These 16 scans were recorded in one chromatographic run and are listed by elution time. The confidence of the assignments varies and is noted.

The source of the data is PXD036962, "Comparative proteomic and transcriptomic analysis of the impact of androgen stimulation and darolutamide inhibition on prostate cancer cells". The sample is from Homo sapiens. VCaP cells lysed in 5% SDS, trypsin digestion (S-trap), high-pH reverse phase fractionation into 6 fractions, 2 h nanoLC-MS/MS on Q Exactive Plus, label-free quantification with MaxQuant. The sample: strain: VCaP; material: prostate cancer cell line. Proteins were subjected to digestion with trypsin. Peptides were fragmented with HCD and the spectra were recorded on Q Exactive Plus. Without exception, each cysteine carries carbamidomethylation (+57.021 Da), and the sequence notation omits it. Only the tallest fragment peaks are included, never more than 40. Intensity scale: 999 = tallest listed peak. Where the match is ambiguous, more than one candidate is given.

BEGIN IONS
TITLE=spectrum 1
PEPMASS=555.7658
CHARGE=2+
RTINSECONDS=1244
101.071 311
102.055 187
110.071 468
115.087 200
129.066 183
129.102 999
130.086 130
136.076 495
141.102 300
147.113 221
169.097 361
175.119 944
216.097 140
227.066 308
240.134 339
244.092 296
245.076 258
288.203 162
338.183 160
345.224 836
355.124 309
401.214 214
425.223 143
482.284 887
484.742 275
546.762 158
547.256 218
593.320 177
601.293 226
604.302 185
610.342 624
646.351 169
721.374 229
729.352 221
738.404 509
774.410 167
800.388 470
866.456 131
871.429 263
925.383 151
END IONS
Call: (fo)-ESQQQHGLR
Assignment confidence: moderate, 80%
Other possibilities: ES(fo)QQQHGLR, very weak, 5%
Too few site-determining ions to place the modification firmly.
Assigned peaks for the first candidate:
| m/z | ion |
|---|---|
| 101.071 | imm Q |
| 102.055 | imm E |
| 110.071 | imm H |
| 175.119 | y1 |
| 216.097 | int. SQ |
| 227.066 | b2-H2O |
| 245.076 | b2 |
| 288.203 | y2 |
| 345.224 | y3 |
| 355.124 | b3-H2O |
| 425.223 | y7-NH3++ |
| 482.284 | y4 |
| 546.762 | precursor-H2O++ |
| 547.256 | precursor-NH3++ |
| 593.320 | y5-NH3 |
| 610.342 | y5 |
| 721.374 | y6-NH3 |
| 738.404 | y6 |
| 866.456 | y7 |

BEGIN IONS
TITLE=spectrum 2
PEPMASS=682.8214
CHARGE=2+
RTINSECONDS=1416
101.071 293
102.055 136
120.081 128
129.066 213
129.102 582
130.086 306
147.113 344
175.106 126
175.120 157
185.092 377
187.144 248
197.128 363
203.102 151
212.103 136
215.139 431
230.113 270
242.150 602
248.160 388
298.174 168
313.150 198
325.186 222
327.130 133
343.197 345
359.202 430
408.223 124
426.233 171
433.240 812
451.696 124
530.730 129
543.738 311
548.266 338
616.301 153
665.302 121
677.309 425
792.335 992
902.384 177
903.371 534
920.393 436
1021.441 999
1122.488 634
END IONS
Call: QTDQGSM(ox)QIPSR at M+1
Assignment confidence: weak, 45%
Assigned peaks:
| m/z | ion |
|---|---|
| 101.071 | a1 |
| 175.120 | y1 |
| 212.103 | b2-H2O |
| 230.113 | b2 |
| 327.130 | b3-H2O |
| 359.202 | y3 |

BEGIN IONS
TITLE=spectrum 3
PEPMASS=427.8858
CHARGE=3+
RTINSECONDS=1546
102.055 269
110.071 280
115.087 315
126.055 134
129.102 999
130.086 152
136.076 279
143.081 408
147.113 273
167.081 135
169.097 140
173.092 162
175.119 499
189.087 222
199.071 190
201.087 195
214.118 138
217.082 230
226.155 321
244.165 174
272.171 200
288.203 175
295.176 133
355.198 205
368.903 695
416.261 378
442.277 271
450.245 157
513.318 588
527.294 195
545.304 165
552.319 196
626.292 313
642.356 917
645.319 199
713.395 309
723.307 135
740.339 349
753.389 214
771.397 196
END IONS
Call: SES(-h2o)PKEPEQLR
Assignment confidence: weak, 50%
Other possibilities: S(-h2o)ESPKEPEQLR, very weak, 20%; SE(-h2o)SPKEPEQLR, very weak, 15%
Too few site-determining ions to place the modification firmly.
Assigned peaks for the first candidate:
| m/z | ion |
|---|---|
| 102.055 | imm E |
| 175.119 | y1 |
| 189.087 | a2 |
| 199.071 | b2-H2O |
| 217.082 | b2 |
| 288.203 | y2 |
| 295.176 | int. S(-h2o)PK |
| 355.198 | int. PKE |
| 416.261 | y3 |
| 450.245 | y7++ |
| 527.294 | y4-H2O |
| 545.304 | y4 |
| 642.356 | y5 |
| 753.389 | y6-H2O |
| 771.397 | y6 |

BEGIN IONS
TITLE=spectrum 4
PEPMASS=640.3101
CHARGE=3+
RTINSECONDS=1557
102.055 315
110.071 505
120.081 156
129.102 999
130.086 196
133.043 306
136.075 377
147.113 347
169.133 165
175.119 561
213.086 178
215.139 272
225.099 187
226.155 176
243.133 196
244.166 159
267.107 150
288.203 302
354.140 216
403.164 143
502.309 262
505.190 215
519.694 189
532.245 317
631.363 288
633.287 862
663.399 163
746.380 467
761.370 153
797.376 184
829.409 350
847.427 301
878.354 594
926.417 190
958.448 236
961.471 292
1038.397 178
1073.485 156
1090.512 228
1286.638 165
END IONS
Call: KPDYEPVENTDEAQK(fo)K
Assignment confidence: weak, 40%
Assigned peaks:
| m/z | ion |
|---|---|
| 102.055 | imm E |
| 129.102 | y1-H2O |
| 130.086 | y1-NH3 |
| 136.075 | imm Y |
| 147.113 | y1 |
| 226.155 | b2 |
| 633.287 | b5 |
| 746.380 | y6 |
| 829.409 | b7 |
| 847.427 | y7 |
| 958.448 | b8 |
| 961.471 | y8 |
| 1073.485 | y9-NH3 |
| 1090.512 | y9 |
| 1286.638 | y11 |

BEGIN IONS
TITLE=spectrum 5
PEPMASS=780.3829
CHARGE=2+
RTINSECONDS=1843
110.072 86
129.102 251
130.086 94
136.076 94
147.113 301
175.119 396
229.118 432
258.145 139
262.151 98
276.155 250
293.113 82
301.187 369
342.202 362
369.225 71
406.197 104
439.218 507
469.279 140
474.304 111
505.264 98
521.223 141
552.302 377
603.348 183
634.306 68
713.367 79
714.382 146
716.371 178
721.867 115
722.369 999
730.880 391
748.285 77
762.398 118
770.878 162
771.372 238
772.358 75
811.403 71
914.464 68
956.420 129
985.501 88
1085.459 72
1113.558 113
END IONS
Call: DAGGGAGAAGRDELVSR at M+1
Assignment confidence: strong, 90%
Assigned peaks:
| m/z | ion |
|---|---|
| 175.119 | y1 |
| 262.151 | y2 |
| 342.202 | int. ELV |
| 474.304 | y4 |
| 603.348 | y5 |
| 713.367 | y16-H2O++ |
| 722.369 | y16++ |
| 770.878 | precursor-H2O++ |
| 771.372 | precursor-NH3++ |
| 914.464 | y8-NH3 |
| 956.420 | b12 |
| 985.501 | y9-NH3 |
| 1085.459 | b13 |
| 1113.558 | y11-NH3 |

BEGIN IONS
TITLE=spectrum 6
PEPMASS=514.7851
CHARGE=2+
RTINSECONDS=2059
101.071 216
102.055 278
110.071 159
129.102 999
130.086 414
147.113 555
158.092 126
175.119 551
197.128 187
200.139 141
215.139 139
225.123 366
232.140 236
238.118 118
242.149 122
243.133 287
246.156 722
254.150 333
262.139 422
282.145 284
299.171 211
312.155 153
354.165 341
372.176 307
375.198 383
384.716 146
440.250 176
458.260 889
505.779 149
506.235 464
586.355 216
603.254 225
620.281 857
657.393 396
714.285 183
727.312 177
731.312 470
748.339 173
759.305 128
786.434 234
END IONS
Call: (fo)-LTEAKPVDK
Assignment confidence: strong, 90%
Assigned peaks:
| m/z | ion |
|---|---|
| 102.055 | imm E |
| 129.102 | y1-H2O |
| 130.086 | y1-NH3 |
| 147.113 | y1 |
| 215.139 | a2 |
| 225.123 | b2-H2O |
| 243.133 | b2 |
| 262.139 | y2 |
| 312.155 | int. PVD |
| 354.165 | b3-H2O |
| 372.176 | b3 |
| 384.716 | y7-H2O++ |
| 440.250 | y4-H2O |
| 458.260 | y4 |
| 505.779 | precursor-H2O++ |
| 586.355 | y5 |
| 657.393 | y6 |
| 786.434 | y7 |

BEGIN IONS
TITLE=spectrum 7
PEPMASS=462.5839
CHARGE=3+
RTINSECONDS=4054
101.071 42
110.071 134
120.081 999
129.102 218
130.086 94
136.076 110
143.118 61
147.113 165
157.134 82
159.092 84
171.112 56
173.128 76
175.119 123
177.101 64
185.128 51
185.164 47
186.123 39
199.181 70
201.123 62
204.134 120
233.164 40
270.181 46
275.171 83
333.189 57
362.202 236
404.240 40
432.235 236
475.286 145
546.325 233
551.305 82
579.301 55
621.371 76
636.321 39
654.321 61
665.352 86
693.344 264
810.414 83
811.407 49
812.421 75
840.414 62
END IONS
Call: R(me)GFGFGGFAISAGK
Assignment confidence: strong, 85%
Assigned peaks:
| m/z | ion |
|---|---|
| 120.081 | imm F |
| 129.102 | y1-H2O |
| 130.086 | y1-NH3 |
| 147.113 | y1 |
| 157.134 | int. AI-CO |
| 173.128 | int. IS-CO |
| 185.128 | int. AI |
| 186.123 | y2-H2O |
| 201.123 | int. IS |
| 204.134 | y2 |
| 275.171 | y3 |
| 362.202 | y4 |
| 404.240 | a4 |
| 432.235 | b4 |
| 475.286 | y5 |
| 546.325 | y6 |
| 551.305 | a5 |
| 579.301 | b5 |
| 636.321 | b6 |
| 665.352 | a7 |
| 693.344 | b7 |
| 812.421 | a8 |
| 840.414 | b8 |

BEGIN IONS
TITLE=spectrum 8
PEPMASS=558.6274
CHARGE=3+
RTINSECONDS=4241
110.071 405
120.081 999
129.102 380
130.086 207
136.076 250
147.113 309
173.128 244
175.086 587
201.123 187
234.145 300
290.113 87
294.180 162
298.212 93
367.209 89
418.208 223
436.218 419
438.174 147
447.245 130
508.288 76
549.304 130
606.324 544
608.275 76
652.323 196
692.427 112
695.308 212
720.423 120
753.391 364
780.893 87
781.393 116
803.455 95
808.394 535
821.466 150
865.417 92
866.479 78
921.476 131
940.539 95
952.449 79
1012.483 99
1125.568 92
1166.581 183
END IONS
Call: LSGLHGQDLFGIW(ox)SK
Assignment confidence: strong, 90%
Assigned peaks:
| m/z | ion |
|---|---|
| 110.071 | imm H |
| 120.081 | imm F |
| 129.102 | y1-H2O |
| 130.086 | y1-NH3 |
| 147.113 | y1 |
| 173.128 | a2 |
| 201.123 | b2 |
| 234.145 | y2 |
| 290.113 | int. W(ox)S |
| 418.208 | y3-H2O |
| 436.218 | y3 |
| 438.174 | int. HGQD |
| 508.288 | b5 |
| 549.304 | y4 |
| 606.324 | y5 |
| 652.323 | y11++ |
| 753.391 | y6 |
| 780.893 | y14++ |
| 781.393 | y14++ M+1 |
| 808.394 | b8 |
| 866.479 | y7 |
| 921.476 | b9 |
| 1125.568 | b11 |
| 1166.581 | y10 |

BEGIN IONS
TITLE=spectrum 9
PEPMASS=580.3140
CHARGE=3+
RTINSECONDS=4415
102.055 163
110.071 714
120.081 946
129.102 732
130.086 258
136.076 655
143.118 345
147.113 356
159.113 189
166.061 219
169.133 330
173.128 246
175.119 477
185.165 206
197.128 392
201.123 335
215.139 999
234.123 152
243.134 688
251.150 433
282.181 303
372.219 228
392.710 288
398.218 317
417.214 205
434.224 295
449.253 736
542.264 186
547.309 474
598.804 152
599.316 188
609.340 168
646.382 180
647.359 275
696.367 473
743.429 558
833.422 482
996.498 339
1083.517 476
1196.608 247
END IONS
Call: IELSVLSYHSSFSIR at M+1
Assignment confidence: very strong, 99%
Assigned peaks:
| m/z | ion |
|---|---|
| 102.055 | imm E |
| 110.071 | imm H |
| 120.081 | imm F |
| 136.076 | imm Y |
| 173.128 | int. LS-CO |
| 175.119 | y1 |
| 201.123 | int. LS |
| 215.139 | a2 |
| 243.134 | b2 |
| 417.214 | y7++ |
| 542.264 | y9++ |
| 598.804 | y10++ |
| 609.340 | y5 |
| 696.367 | y6 |
| 833.422 | y7 |
| 996.498 | y8 |
| 1083.517 | y9 |
| 1196.608 | y10 |

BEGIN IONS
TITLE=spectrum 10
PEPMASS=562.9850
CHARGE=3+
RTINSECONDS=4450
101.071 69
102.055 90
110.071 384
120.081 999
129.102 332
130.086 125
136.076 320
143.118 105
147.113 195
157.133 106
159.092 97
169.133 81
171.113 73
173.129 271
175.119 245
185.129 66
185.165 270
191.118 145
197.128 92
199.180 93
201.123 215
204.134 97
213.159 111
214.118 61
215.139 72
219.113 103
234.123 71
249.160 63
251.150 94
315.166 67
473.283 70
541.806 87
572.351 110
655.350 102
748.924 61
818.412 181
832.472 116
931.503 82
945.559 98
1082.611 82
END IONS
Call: VLSIVNQLYLETHR at M+2
Assignment confidence: moderate, 75%
Other possibilities: VLSIVN(deam)QLYLETHR at M+1, very weak, 5%
The extra dalton could be deamidation or an isotope peak.
Assigned peaks for the first candidate:
| m/z | ion |
|---|---|
| 101.071 | imm Q |
| 102.055 | imm E |
| 110.071 | imm H |
| 136.076 | imm Y |
| 175.119 | y1 |
| 185.165 | a2 |
| 213.159 | b2 |
| 655.350 | y5 |
| 818.412 | y6 |
| 931.503 | y7 |

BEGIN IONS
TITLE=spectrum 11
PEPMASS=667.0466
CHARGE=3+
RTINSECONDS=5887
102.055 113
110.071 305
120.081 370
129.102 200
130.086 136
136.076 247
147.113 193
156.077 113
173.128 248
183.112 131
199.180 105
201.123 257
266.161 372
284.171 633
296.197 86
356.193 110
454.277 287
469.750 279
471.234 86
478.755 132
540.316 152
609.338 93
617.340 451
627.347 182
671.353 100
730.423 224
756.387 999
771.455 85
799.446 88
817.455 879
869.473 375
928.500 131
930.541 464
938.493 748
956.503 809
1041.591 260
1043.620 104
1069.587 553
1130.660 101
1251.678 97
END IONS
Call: (fo)-LRELSELSLLSLYGIHK
Assignment confidence: strong, 85%
Assigned peaks:
| m/z | ion |
|---|---|
| 102.055 | imm E |
| 110.071 | imm H |
| 129.102 | y1-H2O |
| 130.086 | y1-NH3 |
| 136.076 | imm Y |
| 147.113 | y1 |
| 173.128 | int. LS-CO |
| 183.112 | int. LS-H2O |
| 201.123 | int. LS |
| 266.161 | y2-H2O |
| 284.171 | y2 |
| 454.277 | y4 |
| 469.750 | b8-H2O++ |
| 471.234 | int. YGIH |
| 478.755 | b8++ |
| 540.316 | b4 |
| 609.338 | b5-H2O |
| 617.340 | y5 |
| 627.347 | b5 |
| 730.423 | y6 |
| 756.387 | b6 |
| 799.446 | y7-H2O |
| 817.455 | y7 |
| 869.473 | b7 |
| 930.541 | y8 |
| 938.493 | b8-H2O |
| 956.503 | b8 |
| 1041.591 | a9 |
| 1043.620 | y9 |
| 1069.587 | b9 |
| 1130.660 | y10 |

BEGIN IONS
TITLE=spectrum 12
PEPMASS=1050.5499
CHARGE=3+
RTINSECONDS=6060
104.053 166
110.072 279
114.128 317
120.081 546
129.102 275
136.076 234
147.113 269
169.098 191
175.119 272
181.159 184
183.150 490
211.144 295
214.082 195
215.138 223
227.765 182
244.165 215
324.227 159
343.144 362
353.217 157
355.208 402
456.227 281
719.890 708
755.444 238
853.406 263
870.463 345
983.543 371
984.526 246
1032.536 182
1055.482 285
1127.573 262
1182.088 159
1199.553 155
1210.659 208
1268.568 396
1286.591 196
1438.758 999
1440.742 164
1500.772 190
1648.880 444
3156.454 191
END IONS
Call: IPLPGTNCMASGSITPLPMNLLDSLTVHAK at M+1
Assignment confidence: strong, 90%
Assigned peaks:
| m/z | ion |
|---|---|
| 104.053 | imm M |
| 110.072 | imm H |
| 129.102 | y1-H2O |
| 147.113 | y1 |
| 183.150 | a2 |
| 211.144 | b2 |
| 215.138 | int. IT |
| 324.227 | b3 |
| 343.144 | int. PMN |
| 355.208 | y3 |
| 456.227 | int. LPMN |
| 719.890 | y13++ |
| 755.444 | y7 |
| 870.463 | y8 |
| 983.543 | y9 |
| 1055.482 | b10 |
| 1199.553 | b12 |
| 1210.659 | y11 |
| 1268.568 | b13-H2O |
| 1286.591 | b13 |
| 1438.758 | y13 |
| 1648.880 | y15 |

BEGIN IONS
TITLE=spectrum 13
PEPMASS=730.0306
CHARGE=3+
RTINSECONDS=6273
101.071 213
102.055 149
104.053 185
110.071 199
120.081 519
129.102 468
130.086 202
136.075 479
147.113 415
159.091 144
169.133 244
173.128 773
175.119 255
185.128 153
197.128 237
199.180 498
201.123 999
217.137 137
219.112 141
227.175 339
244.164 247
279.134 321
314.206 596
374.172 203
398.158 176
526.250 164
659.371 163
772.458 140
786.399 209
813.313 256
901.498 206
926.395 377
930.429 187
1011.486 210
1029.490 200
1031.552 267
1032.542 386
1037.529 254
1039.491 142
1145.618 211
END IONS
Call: EAEARPFEVLMQFLYTDK at M+1
Assignment confidence: moderate, 75%
Other possibilities: EAEARPFEVLMQ(deam)FLYTDK, very weak, 5%
The extra dalton could be deamidation or an isotope peak.
Assigned peaks for the first candidate:
| m/z | ion |
|---|---|
| 101.071 | imm Q |
| 102.055 | a1 |
| 104.053 | imm M |
| 120.081 | imm F |
| 129.102 | y1-H2O |
| 130.086 | y1-NH3 |
| 136.075 | imm Y |
| 147.113 | y1 |
| 279.134 | b5++ |
| 374.172 | int. PFE |
| 526.250 | y4 |
| 786.399 | y6 |
| 930.429 | b8 |
| 1011.486 | b9-H2O |
| 1029.490 | b9 |

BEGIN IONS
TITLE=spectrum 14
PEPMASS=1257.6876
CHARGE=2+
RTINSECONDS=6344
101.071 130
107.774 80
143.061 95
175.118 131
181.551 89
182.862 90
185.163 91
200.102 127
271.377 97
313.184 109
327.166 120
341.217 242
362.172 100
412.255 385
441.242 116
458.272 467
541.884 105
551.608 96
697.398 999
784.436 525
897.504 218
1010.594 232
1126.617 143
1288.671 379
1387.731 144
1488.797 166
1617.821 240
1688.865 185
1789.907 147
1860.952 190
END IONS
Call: LVQAIQATAETVYDILSPAAPVSR at M+1
Assignment confidence: very strong, 99%
Assigned peaks:
| m/z | ion |
|---|---|
| 101.071 | imm Q |
| 175.118 | y1 |
| 185.163 | a2 |
| 200.102 | int. QA |
| 313.184 | int. QAI |
| 327.166 | int. SPAA |
| 341.217 | b3 |
| 412.255 | b4 |
| 441.242 | y4-NH3 |
| 458.272 | y4 |
| 697.398 | y7 |
| 784.436 | y8 |
| 897.504 | y9 |
| 1010.594 | y10 |
| 1126.617 | b11 |
| 1288.671 | y12 |
| 1387.731 | y13 |
| 1488.797 | y14 |
| 1617.821 | y15 |
| 1688.865 | y16 |
| 1789.907 | y17 |
| 1860.952 | y18 |

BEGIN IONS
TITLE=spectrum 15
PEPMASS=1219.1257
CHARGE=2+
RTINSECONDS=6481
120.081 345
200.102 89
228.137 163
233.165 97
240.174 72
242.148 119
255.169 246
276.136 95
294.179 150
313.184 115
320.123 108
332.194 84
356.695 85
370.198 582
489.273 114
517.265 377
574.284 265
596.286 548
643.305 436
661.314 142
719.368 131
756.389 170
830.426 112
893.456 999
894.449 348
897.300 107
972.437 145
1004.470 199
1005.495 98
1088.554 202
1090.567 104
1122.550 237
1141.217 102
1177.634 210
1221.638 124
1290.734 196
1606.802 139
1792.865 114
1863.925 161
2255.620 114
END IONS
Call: (fo)-LLDFGSLSNLQVTQPTVGMNFK
Assignment confidence: strong, 90%
Assigned peaks:
| m/z | ion |
|---|---|
| 120.081 | imm F |
| 242.148 | int. LQ |
| 255.169 | b2 |
| 294.179 | y2 |
| 320.123 | int. DFG |
| 370.198 | b3 |
| 489.273 | a4 |
| 517.265 | b4 |
| 574.284 | b5 |
| 596.286 | y5 |
| 643.305 | b6-H2O |
| 661.314 | b6 |
| 756.389 | b7-H2O |
| 893.456 | y8 |
| 1004.470 | y9-NH3 |
| 1088.554 | b10 |
| 1122.550 | y10 |
| 1221.638 | y11 |

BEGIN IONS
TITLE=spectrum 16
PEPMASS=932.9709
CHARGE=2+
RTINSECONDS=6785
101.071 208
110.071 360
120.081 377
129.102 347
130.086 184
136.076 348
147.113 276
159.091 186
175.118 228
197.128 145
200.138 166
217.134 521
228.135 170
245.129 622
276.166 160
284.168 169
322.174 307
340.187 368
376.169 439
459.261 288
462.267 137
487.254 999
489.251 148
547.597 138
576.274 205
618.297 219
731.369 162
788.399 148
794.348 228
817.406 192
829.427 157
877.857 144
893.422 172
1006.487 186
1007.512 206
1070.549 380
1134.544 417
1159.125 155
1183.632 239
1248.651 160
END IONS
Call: (fo)-LTPFMLGALVAM(ox)YEHK
Assignment confidence: strong, 90%
Assigned peaks:
| m/z | ion |
|---|---|
| 110.071 | imm H |
| 120.081 | imm F |
| 129.102 | y1-H2O |
| 130.086 | y1-NH3 |
| 136.076 | imm Y |
| 147.113 | y1 |
| 217.134 | int. PF-CO |
| 245.129 | int. PF |
| 284.168 | y2 |
| 322.174 | b3-H2O |
| 340.187 | b3 |
| 376.169 | int. PFM |
| 459.261 | a4 |
| 487.254 | b4 |
| 489.251 | int. PFML |
| 576.274 | y4 |
| 618.297 | b5 |
| 731.369 | b6 |
| 788.399 | b7 |
| 794.348 | y6 |
| 893.422 | y7 |
| 1006.487 | y8 |
| 1134.544 | y10 |